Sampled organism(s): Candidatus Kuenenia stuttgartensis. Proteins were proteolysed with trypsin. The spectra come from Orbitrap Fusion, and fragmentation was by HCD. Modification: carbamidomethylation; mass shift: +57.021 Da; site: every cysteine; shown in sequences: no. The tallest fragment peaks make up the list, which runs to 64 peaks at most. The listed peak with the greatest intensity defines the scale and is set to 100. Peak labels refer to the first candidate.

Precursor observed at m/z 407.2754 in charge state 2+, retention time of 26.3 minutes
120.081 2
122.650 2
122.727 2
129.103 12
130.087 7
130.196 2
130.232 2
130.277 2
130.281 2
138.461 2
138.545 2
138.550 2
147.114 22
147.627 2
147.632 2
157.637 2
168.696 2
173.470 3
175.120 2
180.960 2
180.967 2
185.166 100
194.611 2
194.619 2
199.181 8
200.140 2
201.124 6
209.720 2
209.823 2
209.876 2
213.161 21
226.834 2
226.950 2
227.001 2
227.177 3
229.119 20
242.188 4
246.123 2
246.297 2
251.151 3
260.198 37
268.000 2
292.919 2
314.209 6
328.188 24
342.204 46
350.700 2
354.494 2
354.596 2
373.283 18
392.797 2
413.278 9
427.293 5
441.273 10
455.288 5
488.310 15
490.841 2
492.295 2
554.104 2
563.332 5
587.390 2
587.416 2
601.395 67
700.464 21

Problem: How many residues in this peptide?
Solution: It has 7 residues.

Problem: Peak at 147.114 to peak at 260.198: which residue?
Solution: Between the peaks lies a gap of 113.084, matching leucine or isoleucine (L/I), for which the residue mass is 113.084.

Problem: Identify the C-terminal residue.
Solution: K, that is, lysine.

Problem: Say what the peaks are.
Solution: y(1) +K = 147.114, y(2) +I = 260.198, y(3) +I = 373.283, y(4) +D = 488.310, y(5) +L = 601.395, y(6) +V = 700.464, b(2) +LV = 213.161, b(4) +LD = 441.273, y(1)-H2O = 129.103, y(1)-NH3 = 130.087, y(2)-H2O = 242.188, a(2) = 185.166, a(4) = 413.278, II-CO internal = 199.181, LD-CO internal = 201.124, II internal = 227.177, LD internal = 229.119, VLD internal = 328.188, LDI internal = 342.204, LDII internal = 455.288

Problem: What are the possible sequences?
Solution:
  LVLDIIK (prob. 99%)

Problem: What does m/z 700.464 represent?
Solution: Assignment for m/z 700.464: y(6), i.e. the last 6 residues (VLDIIK), charge 1+.

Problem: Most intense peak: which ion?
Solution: The ion at m/z 185.166 is a(2), corresponding to the first 2 residues (LV), charge 1+, minus CO.

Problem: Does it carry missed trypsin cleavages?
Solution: None were missed.